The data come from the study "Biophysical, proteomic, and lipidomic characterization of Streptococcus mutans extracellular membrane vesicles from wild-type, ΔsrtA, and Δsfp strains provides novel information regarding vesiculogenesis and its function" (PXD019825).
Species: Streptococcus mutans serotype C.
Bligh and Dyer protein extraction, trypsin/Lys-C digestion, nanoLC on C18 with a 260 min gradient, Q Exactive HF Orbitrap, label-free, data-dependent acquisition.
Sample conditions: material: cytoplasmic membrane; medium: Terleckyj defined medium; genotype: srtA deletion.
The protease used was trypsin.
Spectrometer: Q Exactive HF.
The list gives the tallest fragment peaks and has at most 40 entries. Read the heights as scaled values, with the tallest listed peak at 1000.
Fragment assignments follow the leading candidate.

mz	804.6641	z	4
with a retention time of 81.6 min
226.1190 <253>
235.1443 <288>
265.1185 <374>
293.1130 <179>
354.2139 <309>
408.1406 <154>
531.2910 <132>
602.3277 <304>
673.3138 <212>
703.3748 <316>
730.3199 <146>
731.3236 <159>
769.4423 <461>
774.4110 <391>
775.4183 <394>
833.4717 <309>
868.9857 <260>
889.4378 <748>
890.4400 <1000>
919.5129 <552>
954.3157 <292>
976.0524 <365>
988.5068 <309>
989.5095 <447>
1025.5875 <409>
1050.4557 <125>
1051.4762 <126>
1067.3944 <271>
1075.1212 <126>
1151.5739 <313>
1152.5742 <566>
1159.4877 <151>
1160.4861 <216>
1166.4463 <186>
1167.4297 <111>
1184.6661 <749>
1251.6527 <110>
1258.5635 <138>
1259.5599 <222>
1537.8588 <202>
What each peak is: 1184.6661 = y11, 1537.8588 = y14, 769.4423 = y14^2+, 833.4717 = y16^2+, 868.9857 = y17^2+, 919.5129 = y18^2+, 976.0524 = y19^2+, 1025.5875 = y20^2+, 1075.1212 = y21^2+, 293.1130 = b2, 408.1406 = b3, 954.3157 = b8, 1067.3944 = b9, 265.1185 = a2, 226.1190 = int GAP, 354.2139 = int PQK
Best hit: YEDC(pam)ADADLVVITAGAPQKPGETRLDLVGK
Confidence: less likely
Runners-up: nothing close
Observed mass: 3214.627 Da